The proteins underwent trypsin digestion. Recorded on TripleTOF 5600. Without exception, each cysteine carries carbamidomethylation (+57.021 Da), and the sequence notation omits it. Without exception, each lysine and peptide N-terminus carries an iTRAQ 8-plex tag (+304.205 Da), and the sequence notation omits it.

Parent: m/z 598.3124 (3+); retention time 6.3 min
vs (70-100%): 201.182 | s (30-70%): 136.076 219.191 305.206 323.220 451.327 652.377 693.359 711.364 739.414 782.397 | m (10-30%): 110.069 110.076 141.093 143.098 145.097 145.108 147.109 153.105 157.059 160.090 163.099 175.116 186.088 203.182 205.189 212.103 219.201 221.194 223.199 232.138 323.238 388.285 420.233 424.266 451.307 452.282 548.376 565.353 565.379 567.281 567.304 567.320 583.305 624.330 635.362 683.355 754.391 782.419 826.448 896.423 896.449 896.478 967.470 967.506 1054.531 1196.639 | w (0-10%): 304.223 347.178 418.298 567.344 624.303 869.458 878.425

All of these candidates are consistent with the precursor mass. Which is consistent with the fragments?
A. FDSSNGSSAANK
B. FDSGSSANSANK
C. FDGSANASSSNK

Option C, FDGSANASSSNK. b and y ions matched to peaks: 3 for A, 4 for B and 11 for C.

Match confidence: very high, 99%
Annotated peaks: 565.353 is y2+; 739.414 is y4+; 826.448 is y5+; 452.282 is b1+; 567.304 is b2+; 624.330 is b3+; 711.364 is b4+; 782.397 is b5+; 896.449 is b6+; 967.470 is b7+; 1054.531 is b8+; 635.362 is y3-NH3+; 693.359 is b4-H2O+; 878.425 is b6-H2O+